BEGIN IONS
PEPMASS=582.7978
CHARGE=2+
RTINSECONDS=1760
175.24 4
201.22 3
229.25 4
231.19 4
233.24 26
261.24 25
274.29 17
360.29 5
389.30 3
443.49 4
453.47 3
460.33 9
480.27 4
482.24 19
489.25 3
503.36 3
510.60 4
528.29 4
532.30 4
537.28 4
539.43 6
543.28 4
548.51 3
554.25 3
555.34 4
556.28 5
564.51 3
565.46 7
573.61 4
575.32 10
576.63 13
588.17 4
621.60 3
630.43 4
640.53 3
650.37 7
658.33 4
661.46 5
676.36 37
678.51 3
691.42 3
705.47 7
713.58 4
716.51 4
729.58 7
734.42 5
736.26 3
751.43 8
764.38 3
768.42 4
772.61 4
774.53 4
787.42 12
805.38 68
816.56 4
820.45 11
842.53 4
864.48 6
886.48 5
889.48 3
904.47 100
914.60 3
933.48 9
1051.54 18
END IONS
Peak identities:
* 175.24 = y1
* 274.29 = y2
* 389.30 = y3
* 460.33 = y4
* 575.32 = y5
* 676.36 = y6
* 805.38 = y7
* 904.47 = y8
* 1051.54 = y9
* 261.24 = b2
* 360.29 = b3
* 489.25 = b4
* 705.47 = b6
* 658.33 = y6-H2O
* 787.42 = y7-H2O
* 886.48 = y8-H2O
* 233.24 = a2
Best hit: LFVETDADVR
Probability: 0.99
Formula: C51H81N13O18
Calculated mass: 1163.5823 Da
Precursor mass error: -1.0 ppm
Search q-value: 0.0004
Measured neutral mass: 1163.581 Da
Residues whose order the peaks leave open: none

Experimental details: Digestion was done with trypsin. The measurements were made on Orbitrap Fusion Lumos. Low-resolution MS/MS; allow 0.5 m/z on fragment masses.